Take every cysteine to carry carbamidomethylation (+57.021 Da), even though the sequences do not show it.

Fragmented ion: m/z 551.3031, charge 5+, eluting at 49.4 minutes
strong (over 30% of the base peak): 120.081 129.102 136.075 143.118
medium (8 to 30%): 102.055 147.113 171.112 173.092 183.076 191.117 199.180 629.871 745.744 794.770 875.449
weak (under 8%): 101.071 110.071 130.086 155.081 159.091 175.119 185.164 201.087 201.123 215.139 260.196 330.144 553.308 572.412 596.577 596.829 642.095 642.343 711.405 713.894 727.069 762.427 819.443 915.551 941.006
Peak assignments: 102.055 = immonium E | 120.081 = immonium F | 129.102 = y1-H2O | 130.086 = y1-NH3 | 136.075 = immonium Y | 143.118 = a2 | 147.113 = y1 | 171.112 = b2 | 173.092 = int. EA-CO | 183.076 = int. EA-H2O | 201.087 = int. EA | 260.196 = y2 | 572.412 = y5 | 629.871 = y11(2+) | 711.405 = y12(2+) | 745.744 = y20(3+) | 794.770 = y21(3+) | 819.443 = y14(2+) | 875.449 = y15-NH3(2+) | 915.551 = y8
Candidate: GLEAFGGLKLEDTYTNKDLDKALLK (confidence 0.90)
Mods: none | Elemental formula: C124H202N30O40 | Theoretical neutral mass: 2751.4695 Da | Backbone bonds with an ion: 10 of 24 | Species: Homo sapiens

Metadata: Sample source (organism): Homo sapiens. enzyme=trypsin. Fragmentation | HCD.